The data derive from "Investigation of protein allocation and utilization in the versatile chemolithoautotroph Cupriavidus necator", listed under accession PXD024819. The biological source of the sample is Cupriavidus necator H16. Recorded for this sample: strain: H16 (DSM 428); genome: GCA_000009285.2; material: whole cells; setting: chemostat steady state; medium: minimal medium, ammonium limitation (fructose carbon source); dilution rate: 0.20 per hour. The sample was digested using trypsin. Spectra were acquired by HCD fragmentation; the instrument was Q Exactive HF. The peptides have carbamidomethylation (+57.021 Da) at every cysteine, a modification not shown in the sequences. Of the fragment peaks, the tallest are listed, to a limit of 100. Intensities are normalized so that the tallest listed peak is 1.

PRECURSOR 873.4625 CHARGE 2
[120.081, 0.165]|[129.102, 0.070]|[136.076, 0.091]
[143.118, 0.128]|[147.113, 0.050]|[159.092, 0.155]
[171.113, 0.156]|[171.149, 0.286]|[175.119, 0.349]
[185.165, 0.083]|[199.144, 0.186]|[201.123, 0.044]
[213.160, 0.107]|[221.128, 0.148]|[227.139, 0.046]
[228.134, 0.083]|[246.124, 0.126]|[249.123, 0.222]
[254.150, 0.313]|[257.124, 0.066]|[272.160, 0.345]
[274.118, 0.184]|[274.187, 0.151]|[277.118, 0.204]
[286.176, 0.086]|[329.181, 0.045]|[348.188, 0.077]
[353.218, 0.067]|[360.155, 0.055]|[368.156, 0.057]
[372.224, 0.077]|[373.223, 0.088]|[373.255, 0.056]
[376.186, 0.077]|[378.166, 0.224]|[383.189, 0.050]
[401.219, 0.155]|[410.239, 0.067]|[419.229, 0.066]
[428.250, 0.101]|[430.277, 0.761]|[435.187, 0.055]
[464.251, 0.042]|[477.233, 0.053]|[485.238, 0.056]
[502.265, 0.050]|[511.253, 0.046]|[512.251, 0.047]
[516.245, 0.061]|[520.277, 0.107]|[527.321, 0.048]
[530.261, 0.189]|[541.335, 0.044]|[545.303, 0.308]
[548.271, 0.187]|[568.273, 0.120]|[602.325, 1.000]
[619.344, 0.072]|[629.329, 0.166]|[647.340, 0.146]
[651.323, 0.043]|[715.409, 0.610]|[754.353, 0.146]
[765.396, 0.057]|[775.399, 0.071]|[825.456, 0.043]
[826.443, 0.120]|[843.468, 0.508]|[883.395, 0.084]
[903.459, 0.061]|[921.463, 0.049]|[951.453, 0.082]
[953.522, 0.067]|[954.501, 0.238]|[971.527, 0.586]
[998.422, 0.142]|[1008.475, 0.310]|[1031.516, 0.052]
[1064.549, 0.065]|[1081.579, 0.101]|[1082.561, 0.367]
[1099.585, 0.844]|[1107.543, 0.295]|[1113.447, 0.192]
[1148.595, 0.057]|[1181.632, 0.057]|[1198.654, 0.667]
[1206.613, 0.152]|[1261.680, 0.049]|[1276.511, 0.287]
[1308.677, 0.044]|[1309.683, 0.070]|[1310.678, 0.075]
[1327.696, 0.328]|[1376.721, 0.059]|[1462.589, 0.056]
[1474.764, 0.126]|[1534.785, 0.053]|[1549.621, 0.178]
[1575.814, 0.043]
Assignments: 175.119 (y1 +R) | 274.187 (y2 +V) | 373.255 (y3 +V) | 430.277 (y4 +G) | 545.303 (y5 +D) | 602.325 (y6 +G) | 715.409 (y7 +L) | 843.468 (y8 +Q) | 971.527 (y9 +Q) | 1099.585 (y10 +Q) | 1198.654 (y11 +V) | 1327.696 (y12 +E) | 1474.764 (y13 +F) | 1575.814 (y14 +T) | 171.113 (b2 +GL) | 272.160 (b3 +T) | 419.229 (b4 +F) | 548.271 (b5 +E) | 647.340 (b6 +V) | 775.399 (b7 +Q) | 903.459 (b8 +Q) | 1031.516 (b9 +Q) | 825.456 (y8-H2O) | 826.443 (y8-NH3) | 953.522 (y9-H2O) | 954.501 (y9-NH3) | 1081.579 (y10-H2O) | 1082.561 (y10-NH3) | 1181.632 (y11-NH3) | 1309.683 (y12-H2O) | 1310.678 (y12-NH3) | 254.150 (b3-H2O) | 401.219 (b4-H2O) | 530.261 (b5-H2O) | 629.329 (b6-H2O) | 143.118 (a2) | 520.277 (a5) | 619.344 (a6) | 171.149 (VV-CO internal) | 199.144 (VV internal) | 221.128 (TF-CO internal) | 228.134 (VQ internal) | 249.123 (TF internal) | 257.124 (QQ internal) | 277.118 (FE internal) | 360.155 (TFE-H2O internal) | 376.186 (FEV internal) | 378.166 (TFE internal) | 477.233 (TFEV internal) | 485.238 (EVQQ internal) | 120.081 (immonium F)
Proposed peptides:
1. GLTFEVQQQLGDGVVR, 0.99
Elemental formula: C76H124N22O25
Precursor mass error: -0.2 ppm
Matched intensity: 72%
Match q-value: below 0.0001
Source protein: ATP synthase subunit beta (atpD, Q0K5M7)
Residues: 44-59
Taxon: Cupriavidus necator
Neutral mass: 1744.910 Da
Order taken from the database: G1-L2
Another precursor seems to contribute: VISAGLVVGGEYGEGALR, 2+, precursor 873.97. Ions: 213.160 (b2) | 428.250 (b5) | 541.335 (b6) | 951.453 (y9) | 1008.475 (y10) | 1107.543 (y11) | 1206.613 (y12) | 1376.721 (y14) | 1534.785 (y16)